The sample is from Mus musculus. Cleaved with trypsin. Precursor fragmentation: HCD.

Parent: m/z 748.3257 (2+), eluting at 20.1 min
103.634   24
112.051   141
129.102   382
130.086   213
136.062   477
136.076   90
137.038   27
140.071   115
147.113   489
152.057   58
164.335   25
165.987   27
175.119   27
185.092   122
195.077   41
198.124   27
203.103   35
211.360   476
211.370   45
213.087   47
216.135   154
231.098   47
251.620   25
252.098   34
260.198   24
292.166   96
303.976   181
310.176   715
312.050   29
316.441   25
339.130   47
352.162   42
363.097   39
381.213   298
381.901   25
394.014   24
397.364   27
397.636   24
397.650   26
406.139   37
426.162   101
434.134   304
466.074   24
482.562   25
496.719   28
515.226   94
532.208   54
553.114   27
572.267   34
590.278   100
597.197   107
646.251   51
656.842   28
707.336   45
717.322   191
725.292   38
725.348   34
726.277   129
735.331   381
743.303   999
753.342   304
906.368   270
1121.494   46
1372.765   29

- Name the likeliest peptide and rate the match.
  ETGSSKYPNC(triox)AYK
Assignment confidence: probable
Close rivals: none in contention

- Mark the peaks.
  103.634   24 [unknown]
112.051   141 [unknown]
129.102   382 [y1-18]
130.086   213 [y1-17]
136.062   477 [unknown]
136.076   90 [imm(Y)]
137.038   27 [unknown]
140.071   115 [unknown]
147.113   489 [y1]
152.057   58 [unknown]
164.335   25 [unknown]
165.987   27 [unknown]
175.119   27 [unknown]
185.092   122 [unknown]
195.077   41 [unknown]
198.124   27 [internal-SK-18]
203.103   35 [a2]
211.360   476 [unknown]
211.370   45 [unknown]
213.087   47 [b2-18]
216.135   154 [internal-SK]
231.098   47 [b2]
251.620   25 [unknown]
252.098   34 [unknown]
260.198   24 [unknown]
292.166   96 [y2-18]
303.976   181 [unknown]
310.176   715 [y2]
312.050   29 [unknown]
316.441   25 [unknown]
339.130   47 [unknown]
352.162   42 [unknown]
363.097   39 [internal-PNC(triox)]
381.213   298 [y3]
381.901   25 [unknown]
394.014   24 [unknown]
397.364   27 [unknown]
397.636   24 [unknown]
397.650   26 [unknown]
406.139   37 [unknown]
426.162   101 [unknown]
434.134   304 [internal-PNC(triox)A]
466.074   24 [unknown]
482.562   25 [unknown]
496.719   28 [unknown]
515.226   94 [unknown]
532.208   54 [y4]
553.114   27 [unknown]
572.267   34 [b6-18]
590.278   100 [b6]
597.197   107 [internal-PNC(triox)AY]
646.251   51 [y5]
656.842   28 [unknown]
707.336   45 [unknown]
717.322   191 [unknown]
725.292   38 [unknown]
725.348   34 [a7]
726.277   129 [y6-17]
735.331   381 [b7-18]
743.303   999 [y6]
753.342   304 [b7]
906.368   270 [y7]
1121.494   46 [y9]
1372.765   29 [unknown]